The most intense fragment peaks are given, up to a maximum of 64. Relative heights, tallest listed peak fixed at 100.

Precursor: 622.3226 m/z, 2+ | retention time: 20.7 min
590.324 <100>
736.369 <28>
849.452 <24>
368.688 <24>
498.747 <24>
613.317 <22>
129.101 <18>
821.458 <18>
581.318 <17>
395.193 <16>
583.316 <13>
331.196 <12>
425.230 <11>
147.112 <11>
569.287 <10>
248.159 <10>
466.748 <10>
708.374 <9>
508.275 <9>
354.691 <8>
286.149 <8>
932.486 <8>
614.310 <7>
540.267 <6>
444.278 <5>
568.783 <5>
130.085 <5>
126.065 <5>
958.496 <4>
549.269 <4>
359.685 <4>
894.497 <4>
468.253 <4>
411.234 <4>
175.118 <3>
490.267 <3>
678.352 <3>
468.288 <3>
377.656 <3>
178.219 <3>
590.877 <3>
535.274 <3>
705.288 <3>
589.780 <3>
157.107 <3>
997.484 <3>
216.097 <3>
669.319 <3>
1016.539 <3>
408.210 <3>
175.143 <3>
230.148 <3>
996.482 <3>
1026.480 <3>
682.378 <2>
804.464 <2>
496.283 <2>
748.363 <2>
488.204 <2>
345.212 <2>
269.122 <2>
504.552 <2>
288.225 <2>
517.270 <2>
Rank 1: REPISH(ox)IM(ox)TK (0.90)
PTMs: oxidation on H6 and oxidation on M8 | Intensity explained: 76% | Cleavages seen: 7 of 9 | Protein's organism: Flavobacterium johnsoniae | Residues whose order the peaks leave open: R1-E2, P3-I4
What each peak is: y1 147.112; y2 248.159; y3 395.193; y4 508.275; y6 748.363; y8 958.496; b2 286.149; b4 496.283; b5 583.316; b6 736.369; b6 2+ 368.688; b7 849.452; b7 2+ 425.230; b8 996.482; b8 2+ 498.747; b9 2+ 549.269; y1-H2O 129.101; y1-NH3 130.085; y2-H2O 230.148; y3-CH4SO 331.196; y4-CH4SO 444.278; y4-H2O 490.267; y8-CH4SO 894.497; b2-NH3 269.122; b6-H2O 2+ 359.685; b8-CH4SO 932.486; b9-H2O 2+ 540.267; a4 468.288; a6 708.374; a7 821.458; prec-CH4SO 2+ 590.324; prec-H2O 2+ 613.317; b8 isotope 997.484

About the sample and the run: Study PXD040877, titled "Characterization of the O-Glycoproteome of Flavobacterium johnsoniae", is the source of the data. Species sampled: Flavobacterium johnsoniae UW101. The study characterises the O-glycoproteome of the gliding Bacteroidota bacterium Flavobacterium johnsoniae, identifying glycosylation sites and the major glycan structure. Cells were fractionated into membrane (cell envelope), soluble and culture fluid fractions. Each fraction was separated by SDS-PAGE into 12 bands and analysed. Sample details: strain: UW101; material: soluble fraction; extract: SDS-PAGE gel bands, trypsin digest. The proteins underwent trypsin digestion. Instrument for these spectra: Orbitrap Fusion Lumos.